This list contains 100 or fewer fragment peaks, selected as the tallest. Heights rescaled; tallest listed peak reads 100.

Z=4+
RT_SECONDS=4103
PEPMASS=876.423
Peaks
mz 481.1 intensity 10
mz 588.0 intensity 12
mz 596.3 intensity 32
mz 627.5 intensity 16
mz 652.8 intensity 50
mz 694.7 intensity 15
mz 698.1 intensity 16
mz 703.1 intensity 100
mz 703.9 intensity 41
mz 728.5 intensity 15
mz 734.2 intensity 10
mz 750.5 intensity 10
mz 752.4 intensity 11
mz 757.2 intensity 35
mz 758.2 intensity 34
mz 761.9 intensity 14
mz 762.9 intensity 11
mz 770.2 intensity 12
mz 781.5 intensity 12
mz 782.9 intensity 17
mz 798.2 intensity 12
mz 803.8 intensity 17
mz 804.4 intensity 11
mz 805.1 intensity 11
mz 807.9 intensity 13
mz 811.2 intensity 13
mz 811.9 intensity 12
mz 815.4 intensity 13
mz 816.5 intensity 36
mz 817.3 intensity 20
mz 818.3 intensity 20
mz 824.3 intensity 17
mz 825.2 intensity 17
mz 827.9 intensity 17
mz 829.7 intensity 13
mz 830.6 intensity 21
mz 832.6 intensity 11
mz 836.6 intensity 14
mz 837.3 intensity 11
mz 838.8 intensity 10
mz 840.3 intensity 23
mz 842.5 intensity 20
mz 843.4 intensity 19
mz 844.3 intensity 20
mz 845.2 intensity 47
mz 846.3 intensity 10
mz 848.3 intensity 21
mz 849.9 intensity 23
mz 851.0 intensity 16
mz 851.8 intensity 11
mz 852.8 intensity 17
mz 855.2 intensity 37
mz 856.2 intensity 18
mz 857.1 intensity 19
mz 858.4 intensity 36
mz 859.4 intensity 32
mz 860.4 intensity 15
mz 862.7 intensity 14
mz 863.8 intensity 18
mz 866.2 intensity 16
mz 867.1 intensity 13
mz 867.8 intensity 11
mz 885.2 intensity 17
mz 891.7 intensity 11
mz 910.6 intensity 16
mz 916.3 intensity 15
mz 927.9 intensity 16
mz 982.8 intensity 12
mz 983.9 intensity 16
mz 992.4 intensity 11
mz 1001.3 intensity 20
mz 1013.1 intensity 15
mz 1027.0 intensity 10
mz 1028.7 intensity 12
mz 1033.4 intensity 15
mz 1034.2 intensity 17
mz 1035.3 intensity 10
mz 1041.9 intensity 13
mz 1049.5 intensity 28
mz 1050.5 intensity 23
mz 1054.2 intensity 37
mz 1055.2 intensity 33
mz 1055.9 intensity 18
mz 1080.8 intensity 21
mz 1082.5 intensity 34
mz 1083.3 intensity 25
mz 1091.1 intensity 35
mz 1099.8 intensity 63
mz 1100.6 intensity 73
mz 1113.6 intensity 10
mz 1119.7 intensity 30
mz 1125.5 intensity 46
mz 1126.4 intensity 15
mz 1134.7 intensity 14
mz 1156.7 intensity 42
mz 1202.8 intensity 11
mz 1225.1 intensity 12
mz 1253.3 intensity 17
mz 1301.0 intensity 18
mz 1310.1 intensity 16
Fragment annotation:
757.2  y6+
885.2  y7+ +K
927.9  y16++
1049.5  y18++ +DQ
1099.8  y19++ +T
1225.1  y21++ +HI
1082.5  y28+++
1125.5  y29+++ +E
1054.2  b9+
596.3  b10++ +H
652.8  b11++ +I
703.1  b12++ +T
1100.6  b19++
1156.7  y20++ or y10+
Candidate peptides:
* KEGSSHNWQHITDQIGMFCFTGLKPEQVER - 99%
Calculated monoisotopic mass: 3501.6558 Da
Backbone bonds with an ion: 10 of 29
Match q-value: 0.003
Neutral mass: 3501.663 Da
Order not shown by the fragments: G3-Q9, D13-Q14, I15-C19, F20-L23, P25-R30

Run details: enzyme=trypsin. Fragmentation type: CID. MS2 resolution: low (0.5 m/z tolerance).